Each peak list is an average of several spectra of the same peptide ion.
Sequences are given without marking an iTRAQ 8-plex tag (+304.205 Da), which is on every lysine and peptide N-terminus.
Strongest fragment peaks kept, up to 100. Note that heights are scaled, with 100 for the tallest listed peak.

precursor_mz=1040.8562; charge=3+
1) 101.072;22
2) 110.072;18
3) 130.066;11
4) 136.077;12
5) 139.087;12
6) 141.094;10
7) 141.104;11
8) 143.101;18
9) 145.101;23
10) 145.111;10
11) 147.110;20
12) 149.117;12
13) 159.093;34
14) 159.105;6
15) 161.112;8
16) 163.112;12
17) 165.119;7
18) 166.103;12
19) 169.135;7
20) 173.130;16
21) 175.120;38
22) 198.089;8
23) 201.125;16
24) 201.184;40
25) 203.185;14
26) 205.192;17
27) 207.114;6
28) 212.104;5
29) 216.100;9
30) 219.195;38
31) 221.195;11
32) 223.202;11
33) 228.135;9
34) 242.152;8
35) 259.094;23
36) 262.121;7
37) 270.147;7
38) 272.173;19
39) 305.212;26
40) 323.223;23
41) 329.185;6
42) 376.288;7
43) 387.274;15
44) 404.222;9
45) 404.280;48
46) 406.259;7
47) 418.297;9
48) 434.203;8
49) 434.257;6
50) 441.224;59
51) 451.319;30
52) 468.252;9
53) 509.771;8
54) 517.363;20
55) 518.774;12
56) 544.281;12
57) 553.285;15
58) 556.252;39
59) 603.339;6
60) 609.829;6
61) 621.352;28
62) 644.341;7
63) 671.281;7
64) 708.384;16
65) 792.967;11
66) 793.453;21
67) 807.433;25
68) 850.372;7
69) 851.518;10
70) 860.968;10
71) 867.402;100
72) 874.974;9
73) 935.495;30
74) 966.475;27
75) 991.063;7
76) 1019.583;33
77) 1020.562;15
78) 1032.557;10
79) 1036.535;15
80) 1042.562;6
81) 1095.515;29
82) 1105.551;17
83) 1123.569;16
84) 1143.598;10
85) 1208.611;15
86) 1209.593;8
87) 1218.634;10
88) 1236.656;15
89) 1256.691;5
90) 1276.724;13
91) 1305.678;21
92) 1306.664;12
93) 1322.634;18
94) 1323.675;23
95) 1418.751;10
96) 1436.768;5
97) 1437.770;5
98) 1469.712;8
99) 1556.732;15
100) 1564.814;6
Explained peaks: {"101.072": "Imm-Q", "110.072": "Imm-H", "159.093": "Imm-W", "173.130": "int. SL-CO", "175.120": "y1", "198.089": "int. NT-H2O", "201.125": "int. SL", "212.104": "y3-H2O^2", "216.100": "int. NT", "228.135": "int. NL", "242.152": "int. LQ", "262.121": "int. FN", "305.212": "whole tag", "329.185": "int. SLQ", "406.259": "b1", "434.203": "y7^2", "441.224": "y3", "556.252": "y4", "603.339": "b3-H2O", "621.352": "b3", "671.281": "y5", "807.433": "b4", "850.372": "y7-NH3", "867.402": "y7", "935.495": "b5", "966.475": "y8", "1036.535": "b6", "1095.515": "y9", "1105.551": "b7-H2O", "1123.569": "b7", "1208.611": "y10", "1218.634": "b8-H2O", "1236.656": "b8", "1305.678": "b9-H2O", "1306.664": "b9-NH3", "1322.634": "y11", "1323.675": "b9", "1418.751": "b10-H2O", "1436.768": "b10", "1437.770": "b10 isotope", "1469.712": "y12", "1556.732": "y13", "1564.814": "b11"}
Proposed peptides:
* TNTWQTSLSLQSFNLEVPVDDHER (99%)
PTMs: only the fixed ones
Chemical formula: C129[13C]7H210N37[15N]O46
Calculated mass: 3119.5467 Da
Explained intensity: 50%
Backbone bonds with an ion: 20 of 23
From protein: Phosphate acetyltransferase (pta, P0A9M8)
Protein's organism: Escherichia coli

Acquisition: organism=Escherichia coli. Fragmentation technique: HCD.